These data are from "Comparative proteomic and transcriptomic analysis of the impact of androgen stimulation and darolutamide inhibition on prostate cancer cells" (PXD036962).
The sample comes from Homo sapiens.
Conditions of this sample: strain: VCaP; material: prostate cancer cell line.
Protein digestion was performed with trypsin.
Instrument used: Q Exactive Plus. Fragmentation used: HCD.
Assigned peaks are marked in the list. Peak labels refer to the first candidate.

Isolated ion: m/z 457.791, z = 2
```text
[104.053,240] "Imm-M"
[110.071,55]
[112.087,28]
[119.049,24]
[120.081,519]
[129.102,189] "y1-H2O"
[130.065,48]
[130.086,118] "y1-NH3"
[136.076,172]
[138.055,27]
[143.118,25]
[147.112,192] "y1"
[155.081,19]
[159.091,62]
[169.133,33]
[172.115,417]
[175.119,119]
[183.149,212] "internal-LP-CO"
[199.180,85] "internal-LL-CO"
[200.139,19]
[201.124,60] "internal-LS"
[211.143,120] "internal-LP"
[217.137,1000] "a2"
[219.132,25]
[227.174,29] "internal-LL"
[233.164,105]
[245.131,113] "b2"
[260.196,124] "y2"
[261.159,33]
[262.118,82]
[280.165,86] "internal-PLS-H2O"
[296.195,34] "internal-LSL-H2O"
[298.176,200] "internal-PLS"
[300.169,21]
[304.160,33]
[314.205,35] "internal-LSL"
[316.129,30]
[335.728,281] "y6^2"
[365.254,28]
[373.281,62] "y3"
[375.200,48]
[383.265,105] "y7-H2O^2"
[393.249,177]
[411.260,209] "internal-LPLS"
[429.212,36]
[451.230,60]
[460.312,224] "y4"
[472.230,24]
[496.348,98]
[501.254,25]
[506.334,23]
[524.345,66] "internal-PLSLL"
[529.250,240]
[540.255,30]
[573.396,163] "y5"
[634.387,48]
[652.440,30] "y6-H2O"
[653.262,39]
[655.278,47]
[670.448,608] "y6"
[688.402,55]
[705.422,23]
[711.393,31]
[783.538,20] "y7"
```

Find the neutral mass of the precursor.
913.567 Da, where the mass equals 2 times (m/z − 1.00728).

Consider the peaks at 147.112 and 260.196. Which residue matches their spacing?
The spacing of 113.084 matches leucine or isoleucine (L/I), whose residue mass is 113.084.

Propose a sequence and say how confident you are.
MLPLSLLK
Assignment confidence: 0.99

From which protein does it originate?
U6 snRNA-associated Sm-like protein LSm4 (LSM4, Q9Y4Z0), residues 1 to 8.

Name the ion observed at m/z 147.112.
That peak, m/z 147.112, is y1: the last residue (K), charge 1+.